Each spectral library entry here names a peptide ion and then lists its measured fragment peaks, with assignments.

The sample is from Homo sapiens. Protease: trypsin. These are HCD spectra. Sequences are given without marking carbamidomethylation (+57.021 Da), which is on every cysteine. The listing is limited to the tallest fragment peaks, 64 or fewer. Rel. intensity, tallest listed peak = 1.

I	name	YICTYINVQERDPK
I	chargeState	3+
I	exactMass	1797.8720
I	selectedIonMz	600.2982
Mass INTENSITY annotation
101.11 0.02 imm. K
104.05 0.02
110.07 0.06
119.05 0.04
120.08 0.04
129.10 0.19 y1-H2O
130.09 0.07 y1-NH3
133.04 0.11 imm. C(cam)
136.08 0.92 imm. Y
147.11 0.18 y1
169.13 0.02
171.08 0.04
173.09 0.02
175.12 0.04
189.07 0.02
209.13 0.02
226.16 0.13 y2-H2O
228.13 0.02 internal-IN
234.09 0.06 internal-CT-CO
237.12 0.04 internal-TY-CO
244.08 0.07 internal-CT-H2O
244.17 1.00 y2
249.16 0.74 a2
262.09 0.10 internal-CT
265.12 0.03 internal-TY
272.14 0.02 internal-RD
274.12 0.02 internal-IC
277.16 0.12 b2
407.14 0.09 internal-CTY-H2O
425.15 0.09 internal-CTY
437.19 0.03 b3
477.24 0.02
510.24 0.02 a4
515.30 0.03 y4
529.24 0.03 internal-QERD
538.23 0.02 b4
628.31 0.03
631.33 0.02 y10^2+
644.34 0.03 y5
649.32 0.02
681.86 0.05 y11^2+
720.35 0.03
742.35 0.11
753.36 0.02 y12-NH3^2+
761.87 0.12 y12^2+
772.39 0.06 y6
818.41 0.02 y13^2+
855.43 0.10
871.47 0.05 y7
875.36 0.02
912.54 0.02
967.50 0.03 y8-H2O
968.49 0.04 y8-NH3
985.51 0.16 y8
1018.50 0.12
1098.59 0.07 y9
1119.54 0.14
1170.56 0.02
1207.59 0.03
1261.68 0.04
1262.55 0.02
1279.58 0.35
1392.66 0.03
1393.66 0.03
//
Confidence: secure, 99%